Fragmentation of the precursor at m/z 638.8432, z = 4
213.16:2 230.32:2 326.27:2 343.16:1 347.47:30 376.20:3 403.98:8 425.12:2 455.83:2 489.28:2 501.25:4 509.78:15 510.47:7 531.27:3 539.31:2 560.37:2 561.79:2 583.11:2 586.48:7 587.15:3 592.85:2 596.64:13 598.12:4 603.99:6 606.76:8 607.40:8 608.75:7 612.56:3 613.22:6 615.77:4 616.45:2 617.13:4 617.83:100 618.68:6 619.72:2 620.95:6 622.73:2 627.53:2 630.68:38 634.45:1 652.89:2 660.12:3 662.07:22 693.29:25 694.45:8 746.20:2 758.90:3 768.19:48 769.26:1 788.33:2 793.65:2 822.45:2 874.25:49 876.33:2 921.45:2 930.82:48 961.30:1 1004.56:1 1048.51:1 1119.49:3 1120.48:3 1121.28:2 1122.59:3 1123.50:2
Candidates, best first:
1. [+229.1629]-PK[+229.1629]PEPDAEPDPDLPGGGLHR 0.99
PTMs: a TMT 6/10/11-plex tag on the N-terminus and a TMT 6/10/11-plex tag on K2 | Elemental formula: C107[13C]8H180N28[15N]2O35 | Precursor error: +0.0 ppm | Matched intensity: 66% | Bond coverage: 7 of 19 | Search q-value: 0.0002 | From protein: Zinc finger protein 593 (Znf593, Q9DB42) | Residues: 43-62 | Observed mass: 2551.344 Da
Fragment matches:
y3+	425.12
y3++	213.16
y5+	539.31
y7+	693.29
y7++	347.47
y8++	403.98
y10++	509.78
y12++	615.77
b6+	1122.59
b8++	662.07
b10++	768.19
b12++	874.25
b13++	930.82
y18-H2O+++	617.83
y7+ isotope	694.45
b6+ isotope	1123.50

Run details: Source species: Mus musculus. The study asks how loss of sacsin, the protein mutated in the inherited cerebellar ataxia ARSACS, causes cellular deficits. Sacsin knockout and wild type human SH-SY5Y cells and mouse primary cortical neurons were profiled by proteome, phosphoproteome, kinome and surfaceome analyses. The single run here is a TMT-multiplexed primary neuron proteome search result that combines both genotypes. The proteins were cleaved with trypsin. Peptides were fragmented with CID. MS2 resolution: low (0.5 m/z tolerance).